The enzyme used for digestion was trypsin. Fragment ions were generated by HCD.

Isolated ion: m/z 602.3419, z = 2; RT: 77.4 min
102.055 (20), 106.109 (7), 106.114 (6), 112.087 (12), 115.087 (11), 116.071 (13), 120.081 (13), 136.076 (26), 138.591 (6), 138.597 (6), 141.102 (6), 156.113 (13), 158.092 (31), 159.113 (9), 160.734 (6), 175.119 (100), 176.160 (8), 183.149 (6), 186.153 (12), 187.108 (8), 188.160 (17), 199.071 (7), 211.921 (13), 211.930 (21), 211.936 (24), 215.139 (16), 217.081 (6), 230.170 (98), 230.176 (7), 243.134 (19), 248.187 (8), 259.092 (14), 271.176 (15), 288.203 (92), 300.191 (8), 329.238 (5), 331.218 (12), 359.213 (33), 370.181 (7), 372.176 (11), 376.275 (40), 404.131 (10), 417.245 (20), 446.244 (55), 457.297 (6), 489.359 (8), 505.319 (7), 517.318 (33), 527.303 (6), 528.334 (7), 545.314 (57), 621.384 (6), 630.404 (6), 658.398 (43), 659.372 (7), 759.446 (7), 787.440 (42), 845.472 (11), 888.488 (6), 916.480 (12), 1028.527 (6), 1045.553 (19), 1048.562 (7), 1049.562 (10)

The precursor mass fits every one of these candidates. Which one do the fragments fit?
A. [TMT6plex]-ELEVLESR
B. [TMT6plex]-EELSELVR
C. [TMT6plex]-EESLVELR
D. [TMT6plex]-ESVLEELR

D fits best. Count of matched b and y ions: 3 for A, 3 for B, 7 for C and 11 for D.

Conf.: 99%
Fragment annotation:
175.119 → y1
288.203 → y2
417.245 → y3
659.372 → y5
845.472 → y7
359.213 → b1
446.244 → b2
545.314 → b3
658.398 → b4
787.440 → b5
916.480 → b6
158.092 → y1-NH3
271.176 → y2-NH3
527.303 → b3-H2O
331.218 → a1
517.318 → a3
630.404 → a4
759.446 → a5
888.488 → a6
159.113 → SV-CO internal
187.108 → SV internal
215.139 → LE-CO internal
243.134 → LE internal
259.092 → EE internal
300.191 → SVL internal
372.176 → LEE internal
102.055 → Imm-E
112.087 → Imm-R-NH3
230.170 → whole tag